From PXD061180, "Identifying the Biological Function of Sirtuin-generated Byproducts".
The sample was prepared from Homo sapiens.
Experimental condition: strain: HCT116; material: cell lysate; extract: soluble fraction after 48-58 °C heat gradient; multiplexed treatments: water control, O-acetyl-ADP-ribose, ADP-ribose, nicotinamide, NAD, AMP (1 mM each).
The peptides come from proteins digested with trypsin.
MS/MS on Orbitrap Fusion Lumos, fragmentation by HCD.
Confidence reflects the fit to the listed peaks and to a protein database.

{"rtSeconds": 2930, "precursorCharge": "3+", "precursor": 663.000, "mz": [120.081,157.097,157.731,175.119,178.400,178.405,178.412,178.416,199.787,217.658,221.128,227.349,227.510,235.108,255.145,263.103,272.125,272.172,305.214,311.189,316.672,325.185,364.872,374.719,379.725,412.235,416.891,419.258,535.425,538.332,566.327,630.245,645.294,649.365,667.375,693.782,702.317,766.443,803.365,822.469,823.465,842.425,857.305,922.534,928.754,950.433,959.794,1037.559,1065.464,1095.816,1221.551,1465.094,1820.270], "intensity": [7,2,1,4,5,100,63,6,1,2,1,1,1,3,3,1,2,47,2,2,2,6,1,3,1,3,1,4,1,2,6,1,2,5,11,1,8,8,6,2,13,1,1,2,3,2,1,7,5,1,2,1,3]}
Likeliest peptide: [+304.2071]-NFTVGVDFTGSNGDPR
Match confidence: very high
Elemental formula: C80[13C]7H132N22[15N]2O29 | Calculated mass: 1985.9768 Da | Explained intensity: 40% | Backbone bonds with an ion: 12 of 15 | Organism: Homo sapiens | Precursor neutral mass: 1985.978 Da | Specificity: one end was not made by the enzyme
What each peak is: 175.119 = y1 | 272.172 = y2 | 645.294 = y6 | 702.317 = y7 | 803.365 = y8 | 950.433 = y9 | 1065.464 = y10 | 1221.551 = y12 | 419.258 = b1 | 566.327 = b2 | 667.375 = b3 | 766.443 = b4 | 823.465 = b5 | 922.534 = b6 | 1037.559 = b7 | 255.145 = y2-NH3 | 649.365 = b3-H2O | 538.332 = a2 | 272.125 = internal GVD | 120.081 = imm. F | 305.214 = intact tag